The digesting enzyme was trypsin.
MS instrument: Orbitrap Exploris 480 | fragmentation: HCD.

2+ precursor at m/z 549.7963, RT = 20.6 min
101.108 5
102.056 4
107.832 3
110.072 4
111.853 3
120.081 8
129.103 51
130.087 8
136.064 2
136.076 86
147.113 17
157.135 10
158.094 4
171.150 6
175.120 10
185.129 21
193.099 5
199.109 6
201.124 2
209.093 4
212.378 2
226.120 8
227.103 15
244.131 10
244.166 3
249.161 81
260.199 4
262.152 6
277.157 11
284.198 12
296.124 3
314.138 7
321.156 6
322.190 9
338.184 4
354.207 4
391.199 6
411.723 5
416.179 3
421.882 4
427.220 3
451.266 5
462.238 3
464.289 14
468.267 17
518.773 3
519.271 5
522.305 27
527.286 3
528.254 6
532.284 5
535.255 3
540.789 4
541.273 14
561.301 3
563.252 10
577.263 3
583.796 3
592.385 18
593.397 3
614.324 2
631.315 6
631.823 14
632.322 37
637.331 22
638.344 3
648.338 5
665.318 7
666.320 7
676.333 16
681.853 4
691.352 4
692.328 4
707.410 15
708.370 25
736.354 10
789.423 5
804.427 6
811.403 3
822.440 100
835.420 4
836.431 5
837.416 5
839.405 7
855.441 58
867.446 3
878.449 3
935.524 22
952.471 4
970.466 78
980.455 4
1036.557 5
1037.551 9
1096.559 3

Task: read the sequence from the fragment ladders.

Since the precursor at m/z 549.7963 has charge 2+, its neutral mass is 1097.578 Da.

y-ion series, C-terminus onward, starting at 19.018 (water plus a proton):
y1 147.113: +128.095 = K
y2 260.199: +113.086 = L/I
y4 464.289: +204.090 = maybe F + G; order not shown
y5 592.385: +128.096 = K
y6 707.410: +115.025 = D
y7 822.440: +115.030 = D
y8 935.524: +113.084 = L/I
Gap between the last y ion and the whole peptide (MH+): 163.06 = Y

b series, N-terminal end first, starting from the mass of a proton (1.007):
b2 277.157: +276.150 = maybe L/I + Y; order not shown
b ion 692.328: +415.171 = an unassigned stretch
b ion 839.405: +147.077 = F
b ion 952.471: +113.066 = L/I
Interval from the last b ion to the full peptide (MH+ less H2O): 128.10 = K

From b 692.328, y 464.289 and the neutral mass: 57.02 = G

Peptide matched to the spectrum: YIDDKGFLK, computed mass 1097.576 Da. Caveat: nothing in these steps tells L from I.

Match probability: 99%
Assigned peaks:
  101.108 immonium K
  120.081 immonium F
  129.103 y1-H2O
  130.087 y1-NH3
  136.076 immonium Y
  147.113 y1
  249.161 a2
  260.199 y2
  277.157 b2
  354.207 y6 2+
  411.723 y7 2+
  416.179 internal DDKG
  464.289 y4
  468.267 y8 2+
  540.789 prec-H2O 2+
  592.385 y5
  692.328 b6
  707.410 y6
  804.427 y7-H2O
  811.403 a7
  822.440 y7
  839.405 b7
  935.524 y8
  952.471 b8